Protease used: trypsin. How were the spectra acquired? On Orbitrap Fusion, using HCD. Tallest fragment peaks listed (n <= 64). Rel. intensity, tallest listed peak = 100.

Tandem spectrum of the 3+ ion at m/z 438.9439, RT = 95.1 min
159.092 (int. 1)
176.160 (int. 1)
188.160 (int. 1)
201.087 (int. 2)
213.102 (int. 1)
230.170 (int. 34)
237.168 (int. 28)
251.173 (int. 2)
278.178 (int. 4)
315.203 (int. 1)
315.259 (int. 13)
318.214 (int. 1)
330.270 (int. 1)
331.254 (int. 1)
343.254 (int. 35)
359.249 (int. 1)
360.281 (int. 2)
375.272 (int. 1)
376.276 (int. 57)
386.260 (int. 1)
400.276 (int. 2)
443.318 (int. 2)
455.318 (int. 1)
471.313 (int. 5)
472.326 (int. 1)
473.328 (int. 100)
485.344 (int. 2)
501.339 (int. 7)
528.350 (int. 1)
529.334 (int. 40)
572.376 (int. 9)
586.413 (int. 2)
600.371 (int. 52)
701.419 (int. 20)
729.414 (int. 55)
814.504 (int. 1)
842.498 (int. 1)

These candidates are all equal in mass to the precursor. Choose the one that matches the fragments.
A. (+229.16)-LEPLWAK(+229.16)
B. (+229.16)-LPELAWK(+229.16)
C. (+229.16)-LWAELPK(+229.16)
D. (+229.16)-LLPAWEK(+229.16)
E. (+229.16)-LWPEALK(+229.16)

Which one? C, (+229.16)-LWAELPK(+229.16).

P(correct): 0.99
Marked peaks:
  376.276 y1
  473.328 y2
  237.168 y2^2
  586.413 y3
  343.254 b1
  529.334 b2
  600.371 b3
  729.414 b4
  842.498 b5
  359.249 y1-NH3
  455.318 y2-H2O
  315.259 a1
  501.339 a2
  572.376 a3
  701.419 a4
  814.504 a5
  201.087 int(AE)
  159.092 imm. W
  230.170 cleaved tag